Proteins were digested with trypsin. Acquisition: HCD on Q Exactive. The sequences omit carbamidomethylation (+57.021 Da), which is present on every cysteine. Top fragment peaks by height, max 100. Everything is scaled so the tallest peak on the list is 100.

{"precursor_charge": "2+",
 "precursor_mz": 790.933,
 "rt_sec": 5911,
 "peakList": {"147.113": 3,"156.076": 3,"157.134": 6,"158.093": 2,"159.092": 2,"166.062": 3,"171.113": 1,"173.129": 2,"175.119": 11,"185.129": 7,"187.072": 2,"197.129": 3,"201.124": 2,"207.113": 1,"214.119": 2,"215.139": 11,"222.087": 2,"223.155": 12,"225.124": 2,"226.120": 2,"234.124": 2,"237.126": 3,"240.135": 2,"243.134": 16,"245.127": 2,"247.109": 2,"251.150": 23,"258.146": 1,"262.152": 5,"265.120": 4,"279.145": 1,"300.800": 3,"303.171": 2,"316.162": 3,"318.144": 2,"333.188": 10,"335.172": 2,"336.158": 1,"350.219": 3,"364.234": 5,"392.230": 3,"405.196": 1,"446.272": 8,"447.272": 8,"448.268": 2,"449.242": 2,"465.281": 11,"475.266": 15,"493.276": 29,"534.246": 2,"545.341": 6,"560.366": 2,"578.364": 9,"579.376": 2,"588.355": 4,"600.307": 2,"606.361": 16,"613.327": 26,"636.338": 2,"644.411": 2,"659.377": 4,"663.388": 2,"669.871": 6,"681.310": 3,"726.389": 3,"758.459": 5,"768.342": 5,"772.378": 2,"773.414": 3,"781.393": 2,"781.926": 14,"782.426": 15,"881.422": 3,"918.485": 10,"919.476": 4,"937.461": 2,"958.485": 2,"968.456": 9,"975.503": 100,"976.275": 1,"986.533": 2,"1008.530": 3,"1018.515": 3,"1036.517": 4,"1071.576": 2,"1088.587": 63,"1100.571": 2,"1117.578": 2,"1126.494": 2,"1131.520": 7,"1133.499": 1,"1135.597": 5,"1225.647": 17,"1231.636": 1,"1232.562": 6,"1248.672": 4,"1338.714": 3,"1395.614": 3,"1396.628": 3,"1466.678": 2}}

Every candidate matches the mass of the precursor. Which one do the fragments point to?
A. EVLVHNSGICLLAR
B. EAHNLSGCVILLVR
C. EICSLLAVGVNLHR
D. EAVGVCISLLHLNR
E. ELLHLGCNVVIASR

ELLHLGCNVVIASR, listed as E. Match counts for b and y ions: 2 for A, 2 for B, 4 for C, 1 for D and 22 for E.

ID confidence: 99%
Fragment ions:
internal IA-CO	157.134
y1-NH3	158.093
internal LG	171.113
y1	175.119
internal IA	185.129
internal NV	214.119
a2	215.139
internal LH-CO	223.155
b2-H2O	225.124
b2	243.134
y2-NH3	245.127
internal LH	251.150
y2	262.152
y3-NH3	316.162
y3	333.188
internal LLH	364.234
y4	446.272
a4	465.281
b4-H2O	475.266
b4	493.276
y5	545.341
a5	578.364
b5-H2O	588.355
b5	606.361
y11++	613.327
y6	644.411
b6	663.388
y12++	669.871
y7	758.459
parent-H2O++	781.926
parent-NH3++	782.426
y8	918.485
b8	937.461
y9-NH3	958.485
y9	975.503
a9	1008.530
b9-H2O	1018.515
b9	1036.517
y10-NH3	1071.576
y10	1088.587
b10-H2O	1117.578
b10	1135.597
y11	1225.647
b11-NH3	1231.636
b11	1248.672
y12	1338.714